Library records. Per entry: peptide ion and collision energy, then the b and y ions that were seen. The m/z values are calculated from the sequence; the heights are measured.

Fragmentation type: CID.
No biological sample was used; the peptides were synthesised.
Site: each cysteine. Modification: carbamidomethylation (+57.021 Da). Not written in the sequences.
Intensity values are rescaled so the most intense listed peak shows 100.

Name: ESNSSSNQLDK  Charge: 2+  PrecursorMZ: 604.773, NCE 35
[217.08,5] b2
[262.14,57] y2
[309.17,3] y5++
[331.12,15] b3
[375.22,61] y3
[396.20,7] y7++
[418.16,24] b4
[439.71,9] y8++
[496.74,68] y9++
[503.28,50] y4
[505.19,34] b5
[540.25,71] y10++
[592.22,40] b6
[617.33,45] y5
[704.36,100] y6
[706.26,16] b7
[791.39,65] y7
[834.32,8] b8
[878.42,48] y8
[947.41,10] b9
[992.46,44] y9
[1062.43,25] b10
[1079.50,85] y10

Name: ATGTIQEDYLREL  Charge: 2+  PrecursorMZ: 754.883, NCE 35
[230.11,1] b3
[261.14,3] y2
[331.16,6] b4
[417.25,54] y3
[444.25,10] b5
[530.33,33] y4
[533.26,2] y8++
[572.30,8] b6
[589.81,5] y9++
[624.81,41] b11++
[640.33,3] y10++
[668.84,8] y11++
[693.39,32] y5
[701.35,8] b7
[719.36,4] y12++
[808.42,40] y6
[816.37,14] b8
[937.46,63] y7
[979.44,10] b9
[1065.52,100] y8
[1092.52,19] b10
[1178.61,25] y9
[1248.62,34] b11
[1279.65,3] y10
[1336.67,8] y11
[1377.66,1] b12
[1437.72,1] y12

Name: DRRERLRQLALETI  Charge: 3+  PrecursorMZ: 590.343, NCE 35
[233.15,20] y2
[272.14,1] b2
[279.14,8] b4++
[357.19,3] b5++
[362.19,3] y3
[428.24,20] b3
[472.28,1] y8++
[475.28,19] y4
[491.79,10] b7++
[528.82,54] y9++
[555.82,18] b8++
[606.87,57] y10++
[612.36,2] b9++
[647.88,8] b10++
[659.40,5] y6
[671.40,100] y11++
[704.42,7] b11++
[713.38,2] b5
[749.45,37] y12++
[768.94,14] b12++
[787.46,10] y7
[819.46,14] b13++
[827.50,1] y13++
[943.56,3] y8
[1056.64,9] y9
[1110.62,1] b8
[1212.74,1] y10